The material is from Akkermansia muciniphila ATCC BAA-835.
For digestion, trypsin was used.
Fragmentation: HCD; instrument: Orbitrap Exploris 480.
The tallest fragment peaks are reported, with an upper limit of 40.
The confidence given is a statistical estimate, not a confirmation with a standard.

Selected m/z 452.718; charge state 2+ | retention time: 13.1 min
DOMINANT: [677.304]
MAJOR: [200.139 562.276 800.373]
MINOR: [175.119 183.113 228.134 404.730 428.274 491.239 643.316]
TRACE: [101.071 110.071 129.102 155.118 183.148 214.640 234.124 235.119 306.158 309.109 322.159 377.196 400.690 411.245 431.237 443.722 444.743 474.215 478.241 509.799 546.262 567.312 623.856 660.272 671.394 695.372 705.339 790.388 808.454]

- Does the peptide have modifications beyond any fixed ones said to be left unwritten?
  No, nothing to report.

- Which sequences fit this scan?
  #1 NLDANAMR - confident

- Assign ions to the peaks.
  175.119 y1; 200.139 a2; 228.134 b2; 306.158 y2; 377.196 y3; 474.215 y4-NH3; 491.239 y4; 562.276 y5; 660.272 y6-NH3; 677.304 y6; 790.388 y7

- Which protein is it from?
  Tetratricopeptide TPR_2 repeat protein (Amuc_0544, B2UP12), residues 734 to 741.

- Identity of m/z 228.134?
  The ion observed at m/z 228.134 is b2. It represents the first 2 residues (NL), charge 1+.

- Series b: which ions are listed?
  b2.

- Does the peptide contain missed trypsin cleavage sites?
  There are none.